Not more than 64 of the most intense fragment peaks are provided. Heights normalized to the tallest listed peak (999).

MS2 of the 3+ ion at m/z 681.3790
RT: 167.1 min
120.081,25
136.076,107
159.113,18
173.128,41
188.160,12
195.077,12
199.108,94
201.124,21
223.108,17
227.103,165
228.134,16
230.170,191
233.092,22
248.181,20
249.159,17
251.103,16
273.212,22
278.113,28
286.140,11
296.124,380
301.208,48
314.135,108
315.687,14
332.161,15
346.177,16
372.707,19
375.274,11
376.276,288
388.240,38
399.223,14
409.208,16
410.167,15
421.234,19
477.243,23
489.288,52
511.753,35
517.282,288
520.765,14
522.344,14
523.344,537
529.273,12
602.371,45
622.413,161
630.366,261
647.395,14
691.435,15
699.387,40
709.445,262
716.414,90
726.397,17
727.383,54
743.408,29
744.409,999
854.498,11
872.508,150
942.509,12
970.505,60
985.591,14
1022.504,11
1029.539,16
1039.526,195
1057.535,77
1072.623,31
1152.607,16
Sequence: [TMT6plex]-ASELNPESIYSVFK[TMT6plex] (prob. 0.99)
PTMs: a TMT 6/10/11-plex tag on the N-terminus and a TMT 6/10/11-plex tag on K14; Molecular formula: C88[13C]8H150N18[15N]2O28; Calculated monoisotopic mass: 2041.1138 Da; Mass error: +0.7 ppm; Bonds covered: 12 of 13; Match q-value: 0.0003; Species: Homo sapiens; Observed mass: 2041.115 Da; Order not shown by the fragments: P6-E7
Identified fragments: 744.409: b5 | 523.344: y2 | 296.124: internal PES-18 | 376.276: y1 | 517.282: b3 | 709.445: y4 | 630.366: b4 | 1039.526: b8-18 | 230.170: cleaved tag | 227.103: internal PE | 622.413: y3 | 872.508: y5 | 314.135: internal PES | 136.076: imm Y | 199.108: internal PE-28 | 716.414: a5 | 1057.535: b8 | 970.505: b7 | 727.383: b5-17 | 489.288: a3 | 301.208: b1 | 602.371: a4 | 173.128: internal SI-28 | 388.240: b2 | 1072.623: y7 | 120.081: imm F | 273.212: a1 | 233.092: internal YS-18 | 201.124: internal SI | 726.397: b5-18 | 223.108: internal YS-28 | 251.103: internal YS | 1152.607: b9-18 | 1029.539: a8 | 228.134: internal LN | 691.435: y4-18 | 985.591: y6 | 942.509: a7 | 854.498: y5-18

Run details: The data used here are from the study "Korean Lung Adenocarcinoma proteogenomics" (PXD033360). The biological source of the sample is Homo sapiens. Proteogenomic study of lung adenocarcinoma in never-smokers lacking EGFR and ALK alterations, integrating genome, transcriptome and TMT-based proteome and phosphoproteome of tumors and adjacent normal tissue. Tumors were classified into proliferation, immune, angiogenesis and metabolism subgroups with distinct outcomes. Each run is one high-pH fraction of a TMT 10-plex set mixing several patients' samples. Experimental condition: material: lung tissue; clinical group: never-smoker lung adenocarcinoma without EGFR or ALK alteration; extract: tryptic peptides, high-pH reversed-phase fraction, global proteome; fraction: 5. Proteins were digested with trypsin. The instrument in this experiment was Q Exactive; ions were fragmented by HCD.